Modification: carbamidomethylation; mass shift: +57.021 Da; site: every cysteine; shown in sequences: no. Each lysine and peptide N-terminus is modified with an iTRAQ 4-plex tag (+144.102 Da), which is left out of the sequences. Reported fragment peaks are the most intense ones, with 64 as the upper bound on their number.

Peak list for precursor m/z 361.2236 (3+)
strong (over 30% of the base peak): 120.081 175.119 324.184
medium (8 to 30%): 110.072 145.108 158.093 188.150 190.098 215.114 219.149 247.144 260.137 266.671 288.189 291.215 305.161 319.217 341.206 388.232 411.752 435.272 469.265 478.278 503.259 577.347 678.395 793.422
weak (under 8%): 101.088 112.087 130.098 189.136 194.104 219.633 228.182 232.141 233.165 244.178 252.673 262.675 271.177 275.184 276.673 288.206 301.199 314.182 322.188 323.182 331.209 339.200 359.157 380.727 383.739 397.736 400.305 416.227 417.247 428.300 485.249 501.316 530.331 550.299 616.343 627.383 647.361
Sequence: GRPPIELR, probability 99%
Mods: only the fixed ones; Calculated mass: 1080.6526 Da; Precursor error: -3.3 ppm; Explained intensity: 22%; Backbone bonds with an ion: 5 of 7; Order taken from the database: G1-P3
Fragment annotation: 112.087 -> imm R-NH3, 145.108 -> intact tag, 158.093 -> y1-NH3, 175.119 -> y1, 219.633 -> b3-NH3 2+, 271.177 -> y2-NH3, 276.673 -> b4 2+, 288.206 -> y2, 341.206 -> b2-NH3, 397.736 -> b6 2+, 417.247 -> y3, 530.331 -> y4, 627.383 -> y5

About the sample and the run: The sample originates from Mus musculus. The sample: material: sperm; itraq mix: Cmtm4 knockout and wild type. Proteolysis was carried out with trypsin. Tandem mass spectra were obtained on Q Exactive.